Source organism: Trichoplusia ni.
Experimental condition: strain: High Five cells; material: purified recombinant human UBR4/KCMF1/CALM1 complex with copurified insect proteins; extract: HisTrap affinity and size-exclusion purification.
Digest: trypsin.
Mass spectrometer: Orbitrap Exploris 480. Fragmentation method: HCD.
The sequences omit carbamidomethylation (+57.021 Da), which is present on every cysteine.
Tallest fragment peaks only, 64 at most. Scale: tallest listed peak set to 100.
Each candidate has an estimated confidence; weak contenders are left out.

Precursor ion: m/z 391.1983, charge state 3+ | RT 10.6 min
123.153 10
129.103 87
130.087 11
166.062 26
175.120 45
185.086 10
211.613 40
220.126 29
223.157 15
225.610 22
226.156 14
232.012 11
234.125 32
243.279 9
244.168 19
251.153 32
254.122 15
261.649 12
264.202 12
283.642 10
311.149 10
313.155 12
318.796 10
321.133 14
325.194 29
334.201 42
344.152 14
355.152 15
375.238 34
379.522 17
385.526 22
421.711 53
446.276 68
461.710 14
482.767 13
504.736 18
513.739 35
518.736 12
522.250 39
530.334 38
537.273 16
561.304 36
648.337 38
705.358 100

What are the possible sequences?
KSNHGSDASLR
Conf.: confident, 99%
Alternative assignments: n/a

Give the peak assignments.
175.120 -> y(1)+; 225.610 -> b(4)-NH3++; 234.125 -> b(4)++; 254.122 -> b(5)-NH3++; 313.155 -> b(3)-NH3+; 355.152 -> b(7)-NH3++; 375.238 -> y(3)+; 385.526 -> parent-NH3+++; 421.711 -> y(8)++; 446.276 -> y(4)+; 513.739 -> y(10)-NH3++; 522.250 -> y(10)++; 561.304 -> y(5)+; 648.337 -> y(6)+; 705.358 -> y(7)+